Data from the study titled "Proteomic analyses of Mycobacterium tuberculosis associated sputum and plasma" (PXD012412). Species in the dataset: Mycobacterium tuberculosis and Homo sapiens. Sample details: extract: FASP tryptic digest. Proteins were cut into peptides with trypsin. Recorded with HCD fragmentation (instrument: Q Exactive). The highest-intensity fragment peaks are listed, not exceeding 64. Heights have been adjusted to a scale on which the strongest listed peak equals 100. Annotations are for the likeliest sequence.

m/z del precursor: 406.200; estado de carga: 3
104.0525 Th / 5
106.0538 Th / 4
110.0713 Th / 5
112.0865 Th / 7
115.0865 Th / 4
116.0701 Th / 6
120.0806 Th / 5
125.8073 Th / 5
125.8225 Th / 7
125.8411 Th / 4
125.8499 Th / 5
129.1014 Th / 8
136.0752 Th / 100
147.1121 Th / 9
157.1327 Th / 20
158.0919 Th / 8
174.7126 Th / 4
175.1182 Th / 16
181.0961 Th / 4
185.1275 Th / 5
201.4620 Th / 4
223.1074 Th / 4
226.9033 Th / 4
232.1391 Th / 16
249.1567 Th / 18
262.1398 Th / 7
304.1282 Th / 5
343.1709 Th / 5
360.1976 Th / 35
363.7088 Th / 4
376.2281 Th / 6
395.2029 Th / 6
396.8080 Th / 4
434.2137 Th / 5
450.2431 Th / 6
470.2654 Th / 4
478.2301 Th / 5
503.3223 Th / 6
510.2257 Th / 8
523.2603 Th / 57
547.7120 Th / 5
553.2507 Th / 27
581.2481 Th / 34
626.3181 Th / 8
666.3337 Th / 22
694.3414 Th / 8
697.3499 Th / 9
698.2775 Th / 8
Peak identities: 136.0752: immonium Y | 523.2603: y4 | 360.1976: y3 | 581.2481: b5 | 553.2507: a5 | 175.1182: y1 | 232.1391: y2 | 158.0919: y1-NH3 | 112.0865: immonium R-NH3 | 343.1709: y3-NH3
Ranked matches:
  RYGTCIYQGR - confident
Modifications: none; Cleavages seen: 5 of 9; Observed mass: 1215.578 Da